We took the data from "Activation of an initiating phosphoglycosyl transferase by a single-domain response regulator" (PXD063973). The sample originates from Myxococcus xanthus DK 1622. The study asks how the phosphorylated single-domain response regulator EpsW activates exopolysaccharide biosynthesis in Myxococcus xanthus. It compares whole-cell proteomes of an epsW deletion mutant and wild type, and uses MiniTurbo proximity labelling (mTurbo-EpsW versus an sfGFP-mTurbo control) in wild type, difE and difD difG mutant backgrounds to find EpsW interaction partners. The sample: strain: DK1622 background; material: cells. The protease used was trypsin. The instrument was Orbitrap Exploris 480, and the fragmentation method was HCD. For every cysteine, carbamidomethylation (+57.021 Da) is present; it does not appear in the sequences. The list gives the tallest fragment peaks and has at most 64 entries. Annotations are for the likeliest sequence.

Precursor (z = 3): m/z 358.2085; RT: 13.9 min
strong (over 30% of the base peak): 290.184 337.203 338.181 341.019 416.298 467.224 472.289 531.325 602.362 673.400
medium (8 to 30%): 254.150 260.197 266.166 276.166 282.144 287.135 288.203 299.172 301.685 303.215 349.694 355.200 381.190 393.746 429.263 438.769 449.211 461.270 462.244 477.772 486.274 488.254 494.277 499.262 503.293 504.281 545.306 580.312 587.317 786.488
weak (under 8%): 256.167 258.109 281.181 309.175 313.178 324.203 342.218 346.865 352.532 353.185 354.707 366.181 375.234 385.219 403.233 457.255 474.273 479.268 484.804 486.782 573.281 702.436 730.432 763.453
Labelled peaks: int. ALA 256.167, int. AAD 258.109, y4++ 266.166, b3 287.135, int. NAL 299.172, y5++ 301.685, y2 303.215, y6++ 337.203, prec-NH3+++ 352.532, int. DLR 385.219, y7++ 393.746, y3 416.298, y8++ 429.263, y9-NH3++ 477.772, y4 531.325, y5 602.362, y6 673.400, y7 786.488
Best hit: TNALAADLRK
Match confidence: 99%
Elemental formula: C45H81N15O15 | Calculated mass: 1071.6037 Da | Error: +0.0 ppm | Explained intensity: 42% | Backbone bonds with an ion: 7 of 9 | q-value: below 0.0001 | Observed mass: 1071.604 Da | Order taken from the database: T1-N2, R9-K10